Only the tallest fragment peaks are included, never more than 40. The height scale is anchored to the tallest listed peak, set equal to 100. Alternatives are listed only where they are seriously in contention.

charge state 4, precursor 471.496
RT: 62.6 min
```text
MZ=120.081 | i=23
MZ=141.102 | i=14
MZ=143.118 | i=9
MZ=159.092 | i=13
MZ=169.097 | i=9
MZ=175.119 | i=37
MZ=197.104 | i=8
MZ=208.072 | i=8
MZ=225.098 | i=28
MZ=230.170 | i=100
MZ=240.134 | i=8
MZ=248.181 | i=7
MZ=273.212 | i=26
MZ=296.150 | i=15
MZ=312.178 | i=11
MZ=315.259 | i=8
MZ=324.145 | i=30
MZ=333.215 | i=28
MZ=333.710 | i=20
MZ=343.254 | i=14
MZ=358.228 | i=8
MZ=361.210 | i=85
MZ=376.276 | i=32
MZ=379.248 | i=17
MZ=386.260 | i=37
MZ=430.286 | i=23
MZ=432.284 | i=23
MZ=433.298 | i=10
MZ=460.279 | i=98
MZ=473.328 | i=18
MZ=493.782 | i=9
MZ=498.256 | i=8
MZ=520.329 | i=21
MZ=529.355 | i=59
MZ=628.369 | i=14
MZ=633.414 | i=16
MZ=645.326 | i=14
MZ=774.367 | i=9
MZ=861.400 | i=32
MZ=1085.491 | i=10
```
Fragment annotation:
- 175.119: y1+ +R
- 312.178: y2+ +H
- 498.256: y3+ +W
- 645.326: y4+ +F
- 774.367: y5+ +E
- 861.400: y6+ +S
- 1085.491: y8+ +SH
- 361.210: b1+ +(tmt)-M
- 460.279: b2+ +V
- 628.369: b4+ +PA
- 333.215: a1+
- 432.284: a2+
- 141.102: int PA-CO
- 169.097: int PA
- 197.104: int SH-CO
- 225.098: int SH
- 240.134: int PAA
- 296.150: int WH-CO
- 324.145: int WH
- 120.081: F immonium
- 159.092: W immonium
- 230.170: intact tag
Possible sequences:
1. (tmt)-MVPAAVSHSEFWHR (high, 99%)
Mods: a TMT 6/10/11-plex tag on the N-terminus
Molecular formula: C83[13C]4H128N23[15N]O21S
Intensity explained: 64%
From protein: BSD domain-containing protein 1 (Bsdc1, Q80Y55)
Neutral mass: 1881.955 Da

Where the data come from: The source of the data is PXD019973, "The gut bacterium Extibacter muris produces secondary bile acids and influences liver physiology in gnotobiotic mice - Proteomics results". The sample material stems from Mus musculus. Sample conditions: material: liver. Digestion was done with trypsin. Instrument used: Q Exactive HF.